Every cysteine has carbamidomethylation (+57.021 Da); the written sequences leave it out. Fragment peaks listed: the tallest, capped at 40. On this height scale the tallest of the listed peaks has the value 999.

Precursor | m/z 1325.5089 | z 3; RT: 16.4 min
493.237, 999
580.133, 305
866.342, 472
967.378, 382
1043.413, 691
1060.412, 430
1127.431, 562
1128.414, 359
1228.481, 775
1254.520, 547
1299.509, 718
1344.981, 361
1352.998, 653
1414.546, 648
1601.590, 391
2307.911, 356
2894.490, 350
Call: QEGDKCVENPNPTCNENNGGCDADATCTEEDSGSSR (confidence 60%)
Peak annotations: y5 (493.237), y11 (1228.481), y12 (1299.509), b9-NH3 (1043.413), y13 (1414.546), y10 (1127.431), b11-NH3 (1254.520), y8 (866.342), y9 (967.378)

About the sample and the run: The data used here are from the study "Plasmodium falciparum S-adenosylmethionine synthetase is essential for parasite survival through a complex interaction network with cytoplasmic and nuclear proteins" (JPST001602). Sample details: organism: Plasmodium falciparum; strain: NF54; extract: streptavidin pull-down of biotinylated proteins; method: nanoLC-MS/MS Orbitrap Exploris 480 DDA positive mode. Protease for the digest: trypsin. For these spectra the fragmentation method was HCD.